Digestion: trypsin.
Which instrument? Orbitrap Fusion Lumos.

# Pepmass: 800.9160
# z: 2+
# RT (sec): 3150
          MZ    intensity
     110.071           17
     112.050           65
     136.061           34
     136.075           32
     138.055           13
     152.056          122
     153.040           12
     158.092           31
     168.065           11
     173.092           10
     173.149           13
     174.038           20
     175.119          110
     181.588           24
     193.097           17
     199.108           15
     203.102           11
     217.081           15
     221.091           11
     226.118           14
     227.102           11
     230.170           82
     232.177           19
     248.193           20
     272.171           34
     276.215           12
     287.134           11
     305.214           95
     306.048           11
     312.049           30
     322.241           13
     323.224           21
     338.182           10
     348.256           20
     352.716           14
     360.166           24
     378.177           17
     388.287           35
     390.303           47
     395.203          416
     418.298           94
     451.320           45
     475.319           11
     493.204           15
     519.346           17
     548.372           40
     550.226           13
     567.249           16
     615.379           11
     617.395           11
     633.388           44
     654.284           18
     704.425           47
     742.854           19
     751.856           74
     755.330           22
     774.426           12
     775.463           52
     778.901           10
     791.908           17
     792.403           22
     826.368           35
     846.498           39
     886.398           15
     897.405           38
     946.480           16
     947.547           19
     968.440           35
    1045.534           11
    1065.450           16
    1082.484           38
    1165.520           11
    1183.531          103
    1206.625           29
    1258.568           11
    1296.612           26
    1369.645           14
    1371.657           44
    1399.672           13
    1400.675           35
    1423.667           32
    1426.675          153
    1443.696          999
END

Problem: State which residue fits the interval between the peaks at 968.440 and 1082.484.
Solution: Here the gap is 114.044, a match for asparagine (N) with its residue mass of 114.043.

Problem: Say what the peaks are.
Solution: 175.119 y1, 338.182 y2, 395.203 y3, 567.249 y5, 654.284 y6, 755.330 y7, 826.368 y8, 897.405 y9, 968.440 y10, 1082.484 y11, 1183.531 y12, 418.298 b1, 519.346 b2, 633.388 b3, 704.425 b4, 775.463 b5, 846.498 b6, 947.547 b7, 1206.625 b10, 158.092 y1-NH3, 493.204 y4-NH3, 550.226 y5-NH3, 1065.450 y11-NH3, 1165.520 y12-H2O, 615.379 b3-H2O, 390.303 a1, 791.908 precursor-H2O^2+, 792.403 precursor-NH3^2+, 287.134 int TNA, 136.075 immonium Y, 305.214 whole tag

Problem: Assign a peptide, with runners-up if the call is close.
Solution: [+304.2071]-LTNAAATSGDGYR
Conf.: secure

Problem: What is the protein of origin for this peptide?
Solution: Prolyl 3-hydroxylase 1 (P3h1, Q3V1T4), residues 492 to 504.

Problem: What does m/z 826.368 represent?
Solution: Assignment for m/z 826.368: y8, i.e. the last 8 residues (ATSGDGYR), charge 1+.

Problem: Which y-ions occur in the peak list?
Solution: y1, y2, y3, y5, y6, y7, y8, y9, y10, y11 and y12.

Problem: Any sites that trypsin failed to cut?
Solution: None were missed.